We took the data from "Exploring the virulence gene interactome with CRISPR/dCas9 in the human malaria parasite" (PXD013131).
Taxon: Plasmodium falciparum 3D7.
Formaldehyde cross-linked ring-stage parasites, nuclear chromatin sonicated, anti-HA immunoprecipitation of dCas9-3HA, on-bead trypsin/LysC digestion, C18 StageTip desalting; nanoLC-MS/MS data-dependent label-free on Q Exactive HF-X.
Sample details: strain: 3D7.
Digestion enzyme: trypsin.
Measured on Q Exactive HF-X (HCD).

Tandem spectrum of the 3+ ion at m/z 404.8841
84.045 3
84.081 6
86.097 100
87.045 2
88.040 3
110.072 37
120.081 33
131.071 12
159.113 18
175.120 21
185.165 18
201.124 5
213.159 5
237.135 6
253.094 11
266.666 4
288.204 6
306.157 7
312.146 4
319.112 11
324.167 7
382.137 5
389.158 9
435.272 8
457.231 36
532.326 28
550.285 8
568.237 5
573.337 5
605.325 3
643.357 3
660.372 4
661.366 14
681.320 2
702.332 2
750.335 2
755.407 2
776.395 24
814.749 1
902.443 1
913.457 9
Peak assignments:
y1: 175.120
y2: 288.204
y3: 435.272
y4: 532.326
y4++: 266.666
y5: 661.366
y6: 776.395
y7: 913.457
y7++: 457.231
y9++: 550.285
b2: 201.124
b6: 681.320
y5-H2O: 643.357
internal-VH: 237.135
internal-HD: 253.094
internal-SVH-H2O: 306.157
internal-SVH: 324.167
internal-HDE: 382.137
imm(E-H2O): 84.045
imm(L/I): 86.097
imm(D): 88.040
imm(H): 110.072
imm(F): 120.081
Call: LSVHDEPFLR
Probability: 0.99
Formula: C55H85N15O16 | Error: +0.5 ppm | Matched intensity: 78% | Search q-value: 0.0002 | From protein: Cytoadherence linked asexual protein 9 (PF3D7_0935800, Q8I2G2) | Position in protein: 983-992 | Taxon: Plasmodium falciparum | Residues the ladder does not order: none